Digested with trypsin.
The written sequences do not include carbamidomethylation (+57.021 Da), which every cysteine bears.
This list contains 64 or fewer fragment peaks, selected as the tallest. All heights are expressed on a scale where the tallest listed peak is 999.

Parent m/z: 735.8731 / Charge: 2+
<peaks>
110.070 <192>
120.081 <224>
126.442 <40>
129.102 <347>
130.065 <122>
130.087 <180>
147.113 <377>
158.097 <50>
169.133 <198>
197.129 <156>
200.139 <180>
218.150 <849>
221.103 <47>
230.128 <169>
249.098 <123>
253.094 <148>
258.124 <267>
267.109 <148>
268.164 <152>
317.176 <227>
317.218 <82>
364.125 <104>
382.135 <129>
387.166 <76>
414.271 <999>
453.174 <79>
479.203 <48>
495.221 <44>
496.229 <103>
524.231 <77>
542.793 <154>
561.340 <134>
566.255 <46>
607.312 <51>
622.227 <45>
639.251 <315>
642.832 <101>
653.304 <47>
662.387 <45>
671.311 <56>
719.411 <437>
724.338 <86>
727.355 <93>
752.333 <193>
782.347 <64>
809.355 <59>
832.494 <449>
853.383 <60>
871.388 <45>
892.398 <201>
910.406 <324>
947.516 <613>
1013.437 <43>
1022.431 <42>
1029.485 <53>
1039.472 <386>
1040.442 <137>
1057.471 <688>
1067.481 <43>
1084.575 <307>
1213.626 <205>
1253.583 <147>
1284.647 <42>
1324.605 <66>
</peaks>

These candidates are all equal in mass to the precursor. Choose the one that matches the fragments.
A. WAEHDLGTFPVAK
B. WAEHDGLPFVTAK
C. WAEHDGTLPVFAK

Answer: A
The b and y ions that match come to 24 for A, 17 for B and 17 for C.

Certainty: near certain
Peak assignments: 414.271 = y4+; 218.150 = y2+; 1057.471 = b9+; 947.516 = y9+; 832.494 = y8+; 719.411 = y7+; 1039.472 = b9-H2O+; 147.113 = y1+; 129.102 = y1-H2O+; 910.406 = b8+; 639.251 = b5+; 1084.575 = y10+; 258.124 = b2+; 120.081 = immonium F; 1213.626 = y11+; 892.398 = b8-H2O+; 169.133 = int. PV-CO; 752.333 = b6+; 110.070 = immonium H; 200.139 = y2-H2O+; 130.087 = y1-NH3+; 230.128 = a2+; 197.129 = int. PV; 542.793 = y10++; 268.164 = int. PVA; 253.094 = int. HD; 267.109 = int. EH; 1253.583 = b11+; 561.340 = y5+; 382.135 = int. EHD; 249.098 = int. EH-H2O; 364.125 = int. EHD-H2O; 496.229 = a4+; 642.832 = y12++; 727.355 = parent-NH3++; 724.338 = a6+; 317.218 = y3+; 453.174 = int. AEHD; 524.231 = b4+; 387.166 = b3+; 809.355 = b7+; 1029.485 = a9+; 607.312 = y11++; 662.387 = y6+; 495.221 = int. EHDL; 1284.647 = y12+